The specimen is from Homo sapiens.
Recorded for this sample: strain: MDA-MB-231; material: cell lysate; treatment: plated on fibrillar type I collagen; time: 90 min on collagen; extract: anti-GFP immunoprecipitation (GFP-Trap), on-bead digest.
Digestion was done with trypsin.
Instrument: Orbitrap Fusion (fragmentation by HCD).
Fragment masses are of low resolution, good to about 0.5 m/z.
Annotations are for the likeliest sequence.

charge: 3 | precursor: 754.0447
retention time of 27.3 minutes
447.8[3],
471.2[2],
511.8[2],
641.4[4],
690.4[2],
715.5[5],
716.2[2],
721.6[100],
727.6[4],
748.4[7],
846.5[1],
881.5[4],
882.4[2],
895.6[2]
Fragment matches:
mz,ion
447.8,b9-H3PO4++
471.2,y4
511.8,b10-H3PO4++
641.4,b13-H3PO4++
690.4,b13++
721.6,precursor-H3PO4+++
748.4,precursor-H2O+++
846.5,b17-H3PO4++
881.5,y8
882.4,y8 M+1
Sequence: GRLAERAAS[+79.9663]QGSDSPLLPAQR
Certainty: toss-up
Lower-ranked matches: none